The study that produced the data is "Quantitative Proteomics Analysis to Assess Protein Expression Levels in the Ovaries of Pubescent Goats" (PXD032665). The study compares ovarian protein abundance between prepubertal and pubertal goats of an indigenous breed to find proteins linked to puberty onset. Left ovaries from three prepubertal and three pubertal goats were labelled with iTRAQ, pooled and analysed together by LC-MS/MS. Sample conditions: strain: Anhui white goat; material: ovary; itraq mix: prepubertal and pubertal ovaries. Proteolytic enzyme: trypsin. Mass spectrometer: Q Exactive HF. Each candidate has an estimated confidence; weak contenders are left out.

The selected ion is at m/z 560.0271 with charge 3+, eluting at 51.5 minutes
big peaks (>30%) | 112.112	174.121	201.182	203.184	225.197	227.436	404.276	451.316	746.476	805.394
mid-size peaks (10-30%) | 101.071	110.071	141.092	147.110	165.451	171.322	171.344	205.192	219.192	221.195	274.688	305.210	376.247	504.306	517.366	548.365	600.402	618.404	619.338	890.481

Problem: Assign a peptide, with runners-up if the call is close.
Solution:
  [iTRAQ8plex]-VLTQLITGPK[iTRAQ8plex] - firm

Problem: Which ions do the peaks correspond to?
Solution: 404.28: b1, 746.48: b4, 451.32: y1, 548.37: y2, 517.37: b2, 600.40: b3-H2O, 274.69: y2²⁺, 101.07: Imm-Q, 305.21: cleaved tag, 618.40: b3

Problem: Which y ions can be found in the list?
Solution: y1 and y2.

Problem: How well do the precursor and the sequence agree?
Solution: Error in ppm: -3.3 (calculated m/z 560.0289).

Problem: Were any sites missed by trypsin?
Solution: No missed cleavages.

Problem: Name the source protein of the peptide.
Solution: Sarcoglycan delta (SGCD, A0A452F9L4), residues 120 to 129 (other genes whose proteins hold it: 1).